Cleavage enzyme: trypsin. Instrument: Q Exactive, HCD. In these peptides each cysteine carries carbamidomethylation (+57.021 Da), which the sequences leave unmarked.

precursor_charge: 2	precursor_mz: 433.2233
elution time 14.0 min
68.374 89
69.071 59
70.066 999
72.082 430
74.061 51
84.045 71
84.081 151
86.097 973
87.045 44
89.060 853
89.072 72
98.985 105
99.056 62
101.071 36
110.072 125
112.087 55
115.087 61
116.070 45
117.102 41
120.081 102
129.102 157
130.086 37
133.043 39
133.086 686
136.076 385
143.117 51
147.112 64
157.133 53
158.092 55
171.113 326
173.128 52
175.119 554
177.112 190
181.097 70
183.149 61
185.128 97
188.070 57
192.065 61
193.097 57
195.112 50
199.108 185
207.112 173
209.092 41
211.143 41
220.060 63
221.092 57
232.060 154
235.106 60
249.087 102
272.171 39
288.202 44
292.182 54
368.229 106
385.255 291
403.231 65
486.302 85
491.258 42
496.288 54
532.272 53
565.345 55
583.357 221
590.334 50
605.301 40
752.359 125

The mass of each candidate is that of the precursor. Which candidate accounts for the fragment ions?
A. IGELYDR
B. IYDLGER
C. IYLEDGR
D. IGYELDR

D, i.e. IGYELDR.

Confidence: very strong, 98%
Marked peaks: 84.05 [imm(E-H2O)]; 86.10 [imm(L/I)]; 112.09 [imm(R-NH3)]; 136.08 [imm(Y)]; 143.12 [a2]; 158.09 [y1-NH3]; 171.11 [b2]; 175.12 [y1]; 403.23 [y3]; 532.27 [y4]; 752.36 [y6]